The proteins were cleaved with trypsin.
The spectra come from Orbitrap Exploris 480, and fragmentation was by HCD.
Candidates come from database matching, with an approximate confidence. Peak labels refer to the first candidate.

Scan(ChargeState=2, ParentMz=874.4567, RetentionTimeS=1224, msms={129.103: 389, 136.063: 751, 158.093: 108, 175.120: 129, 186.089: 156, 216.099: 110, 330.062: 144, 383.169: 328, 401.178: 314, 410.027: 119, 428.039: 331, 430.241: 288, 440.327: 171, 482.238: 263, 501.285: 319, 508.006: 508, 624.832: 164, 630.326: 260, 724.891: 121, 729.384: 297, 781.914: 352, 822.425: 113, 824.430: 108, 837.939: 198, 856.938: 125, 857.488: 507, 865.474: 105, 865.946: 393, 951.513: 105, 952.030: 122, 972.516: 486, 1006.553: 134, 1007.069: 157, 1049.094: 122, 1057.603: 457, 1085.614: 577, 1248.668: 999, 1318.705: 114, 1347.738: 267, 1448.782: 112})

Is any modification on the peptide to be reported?
No modifications to list.

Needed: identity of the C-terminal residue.
R (arginine).

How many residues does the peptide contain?
Residues: 16.

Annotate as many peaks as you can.
y11+ (1248.67) | y10+ (1085.61) | y8+ (857.49) | y9+ (972.52) | precursor-NH3++ (865.95) | y14++ (781.91) | b4-H2O+ (383.17) | y5+ (501.29) | b4+ (401.18) | y7+ (729.38) | y4+ (430.24) | y12+ (1347.74) | b5-H2O+ (482.24) | y6+ (630.33) | y11++ (624.83) | b2+ (186.09) | y1+ (175.12) | y13++ (724.89) | y13+ (1448.78) | internal NT (216.10) | a2+ (158.09)

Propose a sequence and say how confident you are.
  NANTVYLDKVEAPASR | 99%

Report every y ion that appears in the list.
y1, y4, y5, y6, y7, y8, y9, y10, y11, y12, y13 and y14.

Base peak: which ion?
m/z 1248.668 is y11+: the last 11 residues (YLDKVEAPASR), charge 1+.